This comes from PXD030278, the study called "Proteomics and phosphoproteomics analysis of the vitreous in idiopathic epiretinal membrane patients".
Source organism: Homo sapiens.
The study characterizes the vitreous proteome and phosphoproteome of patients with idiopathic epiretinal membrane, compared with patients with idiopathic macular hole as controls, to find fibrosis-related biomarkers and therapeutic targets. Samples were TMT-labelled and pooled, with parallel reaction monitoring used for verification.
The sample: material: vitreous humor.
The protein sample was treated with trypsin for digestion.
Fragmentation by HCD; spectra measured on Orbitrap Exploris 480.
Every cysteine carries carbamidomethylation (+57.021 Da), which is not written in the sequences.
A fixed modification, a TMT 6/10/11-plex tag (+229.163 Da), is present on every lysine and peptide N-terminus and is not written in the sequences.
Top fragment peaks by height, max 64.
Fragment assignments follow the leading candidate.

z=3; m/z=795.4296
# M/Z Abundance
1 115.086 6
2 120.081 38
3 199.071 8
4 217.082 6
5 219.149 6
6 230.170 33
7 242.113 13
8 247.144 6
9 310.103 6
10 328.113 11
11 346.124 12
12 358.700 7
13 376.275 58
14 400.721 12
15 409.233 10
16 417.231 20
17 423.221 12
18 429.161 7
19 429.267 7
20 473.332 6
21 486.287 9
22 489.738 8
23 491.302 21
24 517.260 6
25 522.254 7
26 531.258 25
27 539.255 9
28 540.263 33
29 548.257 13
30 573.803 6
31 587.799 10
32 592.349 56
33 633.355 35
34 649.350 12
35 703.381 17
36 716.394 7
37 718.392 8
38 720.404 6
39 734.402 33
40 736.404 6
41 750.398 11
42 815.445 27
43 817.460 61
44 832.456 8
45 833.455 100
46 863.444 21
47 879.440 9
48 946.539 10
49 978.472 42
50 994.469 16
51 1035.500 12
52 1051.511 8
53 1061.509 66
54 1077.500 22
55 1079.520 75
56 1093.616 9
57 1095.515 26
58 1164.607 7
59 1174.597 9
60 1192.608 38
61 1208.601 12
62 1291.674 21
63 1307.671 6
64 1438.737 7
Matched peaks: 376.275 is y1+ +K | 491.302 is y2+ +D | 592.349 is y3+ +T | 720.404 is y4+ +Q | 833.455 is y5+ +P[Oxidation] | 417.231 is y5++ | 946.539 is y6+ +L | 1093.616 is y7+ +F | 429.267 is b2+ +AQ | 486.287 is b3+ +G | 633.355 is b4+ +F | 734.402 is b5+ +T | 863.444 is b6+ +E | 978.472 is b7+ +D | 1079.520 is b8+ +T | 1192.608 is b9+ +I | 1291.674 is b10+ +V | 1438.737 is b11+ +F | 703.381 is y4-NH3+ | 815.445 is y5-H2O+ | 716.394 is b5-H2O+ | 1061.509 is b8-H2O+ | 1174.597 is b9-H2O+ | 1164.607 is a9+ | 199.071 is int DT-H2O | 217.082 is int DT | 219.149 is int VF-CO | 242.113 is int P[Oxidation]Q | 247.144 is int VF | 328.113 is int TED-H2O | 346.124 is int TED | 120.081 is F immonium | 230.170 is whole tag
Possible sequences:
1. AQGFTEDTIVFLP[Oxidation]QTDK (75%)